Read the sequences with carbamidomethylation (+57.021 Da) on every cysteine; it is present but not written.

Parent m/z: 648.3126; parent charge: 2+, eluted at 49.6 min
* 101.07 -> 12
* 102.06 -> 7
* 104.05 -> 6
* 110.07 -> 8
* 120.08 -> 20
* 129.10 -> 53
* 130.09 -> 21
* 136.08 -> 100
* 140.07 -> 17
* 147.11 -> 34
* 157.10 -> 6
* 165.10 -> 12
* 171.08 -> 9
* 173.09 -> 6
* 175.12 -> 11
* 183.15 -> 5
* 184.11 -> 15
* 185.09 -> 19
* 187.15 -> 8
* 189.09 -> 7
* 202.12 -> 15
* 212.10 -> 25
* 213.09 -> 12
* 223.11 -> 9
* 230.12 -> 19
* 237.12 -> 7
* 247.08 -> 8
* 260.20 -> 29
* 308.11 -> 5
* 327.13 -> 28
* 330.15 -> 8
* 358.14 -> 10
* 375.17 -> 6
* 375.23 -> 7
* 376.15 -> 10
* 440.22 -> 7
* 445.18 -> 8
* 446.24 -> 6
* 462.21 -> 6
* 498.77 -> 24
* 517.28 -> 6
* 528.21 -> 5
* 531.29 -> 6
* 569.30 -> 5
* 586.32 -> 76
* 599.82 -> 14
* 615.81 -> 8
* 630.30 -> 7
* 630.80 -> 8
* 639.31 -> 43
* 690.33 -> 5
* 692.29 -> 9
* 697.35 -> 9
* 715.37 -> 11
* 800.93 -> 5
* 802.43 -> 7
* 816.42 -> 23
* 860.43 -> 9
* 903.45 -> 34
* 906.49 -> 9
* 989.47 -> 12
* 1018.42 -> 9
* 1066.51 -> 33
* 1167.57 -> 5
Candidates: {"QTYSTEPNN[Deamidated]LK": "confident, 98%"}
Formula: C55H86N14O22
Precursor error: +5.0 ppm
Explained intensity: 67%
Cleavages seen: 9 of 10
Protein: Large ribosomal subunit protein eL28 (RPL28, P46779)
Species: Homo sapiens
Neutral mass: 1294.611 Da
Assigned peaks:
136.08 → imm Y
586.32 → y5
129.10 → y1-H2O
639.31 → precursor-H2O++
903.45 → y8
147.11 → y1
1066.51 → y9
260.20 → y2
327.13 → int(PNN[Deamidated])
212.10 → b2-H2O
816.42 → y7
130.09 → y1-NH3
230.12 → b2
202.12 → a2
213.09 → b2-NH3
101.07 → a1
715.37 → y6
376.15 → b3-NH3
1018.42 → b9-H2O
692.29 → b6-H2O
171.08 → int(ST-H2O)
697.35 → y6-H2O
440.22 → int(PNN[Deamidated]L)
189.09 → int(ST)
102.06 → imm E
375.23 → y3
375.17 → b3-H2O
462.21 → b4-H2O
1167.57 → y10
569.30 → y5-NH3

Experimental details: The origin of the sample is Homo sapiens. Sample details: material: cell line; strain: IOSE397. Proteolysis was carried out with trypsin. Fragmentation: HCD.